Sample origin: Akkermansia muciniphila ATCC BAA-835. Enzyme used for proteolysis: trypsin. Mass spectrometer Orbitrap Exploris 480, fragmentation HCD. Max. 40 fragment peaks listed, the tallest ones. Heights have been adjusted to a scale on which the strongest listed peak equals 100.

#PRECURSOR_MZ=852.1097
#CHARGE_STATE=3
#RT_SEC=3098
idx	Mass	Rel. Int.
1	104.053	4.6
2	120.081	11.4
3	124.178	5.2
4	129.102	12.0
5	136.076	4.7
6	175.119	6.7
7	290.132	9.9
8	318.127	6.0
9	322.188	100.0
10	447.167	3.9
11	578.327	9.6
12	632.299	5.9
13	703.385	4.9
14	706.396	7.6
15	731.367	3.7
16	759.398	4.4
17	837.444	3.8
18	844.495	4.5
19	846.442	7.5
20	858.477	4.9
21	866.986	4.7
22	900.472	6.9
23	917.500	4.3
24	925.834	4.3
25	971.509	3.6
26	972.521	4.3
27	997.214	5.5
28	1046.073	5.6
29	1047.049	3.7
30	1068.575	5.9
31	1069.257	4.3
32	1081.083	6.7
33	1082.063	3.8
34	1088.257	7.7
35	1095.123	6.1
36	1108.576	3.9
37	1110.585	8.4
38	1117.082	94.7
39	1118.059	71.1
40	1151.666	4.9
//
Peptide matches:
  MWEFLDRFINITAPNIRDFR: 0.90
Modified residues: none | Molecular formula: C118H176N32O30S | Calculated mass: 2553.2951 Da | Error: +4.8 ppm | Share of listed intensity explained: 62% | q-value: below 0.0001 | Protein match: Large ribosomal subunit protein uL5 (rplE, B2UQM3) | Protein positions: 98-117 | Taxon: Akkermansia muciniphila | Measured neutral mass: 2553.307 Da
Peak identities: 104.053 (imm. M), 120.081 (imm. F), 175.119 (y1), 290.132 (a2), 318.127 (b2), 322.188 (y2), 447.167 (b3), 703.385 (y17^3), 706.396 (y5), 846.442 (precursor-NH3^3), 858.477 (y14-NH3^2), 866.986 (y14^2), 900.472 (y7-NH3), 917.500 (y7), 971.509 (y8-NH3), 972.521 (y16-NH3^2), 1046.073 (y17-NH3^2), 1110.585 (y18-NH3^2), 1117.082 (b18^2)